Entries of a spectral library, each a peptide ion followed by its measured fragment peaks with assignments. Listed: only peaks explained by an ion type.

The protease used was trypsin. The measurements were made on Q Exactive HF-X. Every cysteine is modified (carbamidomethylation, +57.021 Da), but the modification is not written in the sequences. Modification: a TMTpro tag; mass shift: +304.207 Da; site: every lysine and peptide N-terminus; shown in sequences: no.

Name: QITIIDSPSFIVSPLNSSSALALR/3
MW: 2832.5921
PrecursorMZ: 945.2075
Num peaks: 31
120.08 19 Imm-F
167.08 11 int(SP-H2O)
175.12 8 y1
185.09 8 int(SP)
314.15 11 int(PSF-H2O)
332.16 7 int(PSF)
359.24 5 y3
433.27 15 b1
546.36 17 b2
629.39 22 b3-H2O
647.41 36 b3
717.43 7 y7
742.48 26 b4-H2O
760.49 69 b4
804.46 11 y8
873.57 56 b5
918.50 19 y9
988.60 49 b6
1031.58 9 y10
1057.62 16 b7-H2O
1075.63 72 b7
1128.64 100 y11
1197.65 8 y12-H2O
1215.67 98 y12
1241.71 21 b9-H2O
1259.72 9 b9
1296.72 5 y13-H2O
1314.74 64 y13
1388.78 9 b10-H2O
1406.79 7 b10
1427.82 15 y14
Confidence in the match: firm

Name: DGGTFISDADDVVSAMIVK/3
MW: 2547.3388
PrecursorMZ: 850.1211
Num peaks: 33
120.08 6 Imm-F
187.07 3 int(DA)
187.11 3 int(VS)
203.07 4 int(SD)
274.10 4 int(SDA)
302.10 8 int(DAD)
305.21 5 tag ion
389.13 7 int(SDAD)
417.13 8 int(DADD)
420.24 4 b1
451.32 52 y1
550.39 63 y2
617.32 4 b4-H2O
635.33 18 b4
663.47 28 y3
754.40 4 a5
764.39 9 b5-H2O
782.40 63 b5
794.51 20 y4
865.55 7 y5
867.49 3 a6
895.49 100 b6
952.58 16 y6
964.51 8 b7-H2O
982.52 25 b7
1051.65 7 y7
1079.54 5 b8-H2O
1097.54 16 b8
1168.58 19 b9
1283.61 8 b10
1380.62 8 b11-H2O
1398.64 35 b11
1497.70 15 b12
Confidence in the match: firm

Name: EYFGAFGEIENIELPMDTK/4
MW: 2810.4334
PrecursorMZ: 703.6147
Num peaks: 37
120.08 60 Imm-F
187.07 7 int(GE)
200.14 5 int(NI-CO)
201.11 13 int(PM-CO)
205.10 5 int(FG)
215.14 5 int(EI-CO)
228.13 5 int(NI)
229.10 8 int(PM)
243.13 12 int(EI)
244.09 7 int(EN)
305.21 4 tag ion
334.14 10 int(FGE)
339.17 5 int(IEN-H2O)
344.13 13 int(PMD)
357.18 17 int(IEN)
434.26 16 b1
451.32 27 y1
486.22 5 int(EIEN)
552.37 35 y2
597.32 32 b2
649.38 8 y3-H2O
667.40 46 y3
716.39 4 a3
744.39 21 b3
798.44 20 y4
801.41 65 b4
844.45 13 a5
872.45 100 b5
877.48 23 y5-H2O
895.49 93 y5
1008.57 11 y6
1019.52 31 b6
1076.54 22 b7
1137.62 4 y7
1205.58 44 b8
1318.67 9 b9
1674.83 12 b12
Confidence in the match: firm